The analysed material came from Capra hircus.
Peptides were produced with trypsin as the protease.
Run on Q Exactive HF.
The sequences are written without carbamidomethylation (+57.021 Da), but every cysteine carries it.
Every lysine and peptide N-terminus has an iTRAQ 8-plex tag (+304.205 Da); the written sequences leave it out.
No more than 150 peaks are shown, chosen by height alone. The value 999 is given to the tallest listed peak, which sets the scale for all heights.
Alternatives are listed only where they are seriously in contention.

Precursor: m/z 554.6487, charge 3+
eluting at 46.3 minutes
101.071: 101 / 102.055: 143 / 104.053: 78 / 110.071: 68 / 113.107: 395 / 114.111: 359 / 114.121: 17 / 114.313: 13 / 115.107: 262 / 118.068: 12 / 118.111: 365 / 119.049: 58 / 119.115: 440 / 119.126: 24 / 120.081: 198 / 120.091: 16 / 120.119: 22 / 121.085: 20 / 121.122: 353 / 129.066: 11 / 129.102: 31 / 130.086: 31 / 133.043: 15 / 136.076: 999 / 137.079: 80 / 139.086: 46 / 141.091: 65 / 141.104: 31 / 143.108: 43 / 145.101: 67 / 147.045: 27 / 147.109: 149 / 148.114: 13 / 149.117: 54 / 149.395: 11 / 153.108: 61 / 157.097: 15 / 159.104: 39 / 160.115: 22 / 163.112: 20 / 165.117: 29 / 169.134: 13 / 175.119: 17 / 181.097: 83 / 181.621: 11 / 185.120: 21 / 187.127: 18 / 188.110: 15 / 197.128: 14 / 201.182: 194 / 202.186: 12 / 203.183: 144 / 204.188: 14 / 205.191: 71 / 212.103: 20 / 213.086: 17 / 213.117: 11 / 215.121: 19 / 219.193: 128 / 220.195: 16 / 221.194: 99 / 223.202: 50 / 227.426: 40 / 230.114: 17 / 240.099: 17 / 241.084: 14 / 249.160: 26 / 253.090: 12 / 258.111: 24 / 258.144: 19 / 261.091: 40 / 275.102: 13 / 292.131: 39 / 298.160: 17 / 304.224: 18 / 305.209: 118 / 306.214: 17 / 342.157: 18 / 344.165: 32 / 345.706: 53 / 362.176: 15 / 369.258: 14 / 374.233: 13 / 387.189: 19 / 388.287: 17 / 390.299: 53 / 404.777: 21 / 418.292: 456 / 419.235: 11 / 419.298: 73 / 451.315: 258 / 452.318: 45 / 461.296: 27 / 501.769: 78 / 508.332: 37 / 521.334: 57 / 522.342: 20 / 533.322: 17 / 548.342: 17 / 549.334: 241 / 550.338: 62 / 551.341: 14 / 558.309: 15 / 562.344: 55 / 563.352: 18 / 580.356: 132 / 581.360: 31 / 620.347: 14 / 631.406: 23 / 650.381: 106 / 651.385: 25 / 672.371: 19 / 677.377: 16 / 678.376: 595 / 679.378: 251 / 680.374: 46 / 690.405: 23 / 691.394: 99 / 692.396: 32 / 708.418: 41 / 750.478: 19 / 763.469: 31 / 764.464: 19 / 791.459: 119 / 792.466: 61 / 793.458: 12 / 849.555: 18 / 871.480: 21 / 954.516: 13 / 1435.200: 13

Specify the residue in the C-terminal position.
That is lysine (K).

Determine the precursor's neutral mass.
1660.924 Da, calculated as (m/z − 1.00728) × 3.

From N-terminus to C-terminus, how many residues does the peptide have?
8 residues long.

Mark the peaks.
* 451.32 = y(1) +K
* 580.36 = y(2) +E
* 708.42 = y(3) +Q
* 871.48 = y(4) +Y
* 418.29 = b(1) +L
* 549.33 = b(2) +M
* 678.38 = b(3) +E
* 791.46 = b(4) +I
* 954.52 = b(5) +Y
* 562.34 = y(2)-H2O
* 690.41 = y(3)-H2O
* 691.39 = y(3)-NH3
* 345.71 = y(3)-H2O++
* 390.30 = a(1)
* 521.33 = a(2)
* 650.38 = a(3)
* 763.47 = a(4)
* 101.07 = Q immonium
* 102.06 = E immonium
* 104.05 = M immonium
* 136.08 = Y immonium
* 305.21 = intact tag
* 113.11 = reporter
* 114.11 = reporter
* 114.12 = reporter
* 115.11 = reporter
* 118.11 = reporter
* 119.12 = reporter
* 120.12 = reporter
* 121.12 = reporter
* 137.08 = Y immonium isotope
* 306.21 = intact tag isotope
* 419.30 = b(1) isotope
* 452.32 = y(1) isotope
* 522.34 = a(2) isotope
* 550.34 = b(2) isotope
* 551.34 = b(2) 2nd isotope
* 563.35 = y(2)-H2O isotope
* 581.36 = y(2) isotope
* 651.39 = a(3) isotope
* 679.38 = b(3) isotope
* 692.40 = y(3)-NH3 isotope
* 792.47 = b(4) isotope

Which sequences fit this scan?
LMEIYQEK (almost certain)

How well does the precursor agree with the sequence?
The m/z should be 554.6513 in theory, so the error is -4.6 ppm.

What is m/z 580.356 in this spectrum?
Peak m/z 580.356 -> y(2): the last 2 residues (EK), charge 1+.

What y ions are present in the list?
y1, y2, y3 and y4.